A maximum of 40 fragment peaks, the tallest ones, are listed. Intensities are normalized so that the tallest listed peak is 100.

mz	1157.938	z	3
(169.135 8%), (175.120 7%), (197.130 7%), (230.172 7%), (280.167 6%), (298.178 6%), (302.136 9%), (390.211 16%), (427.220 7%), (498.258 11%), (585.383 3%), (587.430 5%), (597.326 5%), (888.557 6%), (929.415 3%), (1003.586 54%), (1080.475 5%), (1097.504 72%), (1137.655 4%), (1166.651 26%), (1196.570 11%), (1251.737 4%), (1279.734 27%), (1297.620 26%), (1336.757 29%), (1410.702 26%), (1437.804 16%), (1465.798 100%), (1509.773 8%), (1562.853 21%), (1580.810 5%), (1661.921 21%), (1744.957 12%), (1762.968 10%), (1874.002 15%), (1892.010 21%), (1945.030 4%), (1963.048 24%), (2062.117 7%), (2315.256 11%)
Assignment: [+229.1629]-K[+229.1629]TAEDYLGEPVTEAVITVPAYFNDSQR (very high)
Molecular formula: C150[13C]8H245N35[15N]2O50 | Calculated mass: 3470.7975 Da | Share of listed intensity explained: 97% | Protein: Chaperone protein DnaK (dnaK, Q0K757) | Residues: 125-151 | Measured neutral mass: 3470.792 Da
Ion assignments: b9 at 1465.798 | y9 at 1097.504 | b5 at 1003.586 | b8 at 1336.757 | b7 at 1279.734 | b6 at 1166.651 | y11 at 1297.620 | y12 at 1410.702 | b14 at 1963.048 | b11 at 1661.921 | b10 at 1562.853 | b13 at 1892.010 | a9 at 1437.804 | y3 at 390.211 | b13-18 at 1874.002 | b12-18 at 1744.957 | y10 at 1196.570 | internal-PVTEA at 498.258 | b12 at 1762.968 | internal-TAE at 302.136 | y13 at 1509.773 | internal-PV-28 at 169.135 | internal-PV at 197.130 | b15 at 2062.117 | internal-EPVT at 427.220 | y1 at 175.120 | whole tag at 230.172 | internal-PVT at 298.178 | b4 at 888.557 | internal-PVT-18 at 280.167 | y9-17 at 1080.475 | internal-PVTEAV at 597.326 | y14 at 1580.810 | b1 at 587.430 | a7 at 1251.737 | b14-18 at 1945.030 | y7 at 929.415

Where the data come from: The sample originates from Cupriavidus necator H16. Recorded for this sample: strain: H16; material: cells. Enzyme: trypsin. The instrument in this experiment was Q Exactive. Processing: isotope clusters collapsed and converted to charge 1; other peaks left as measured.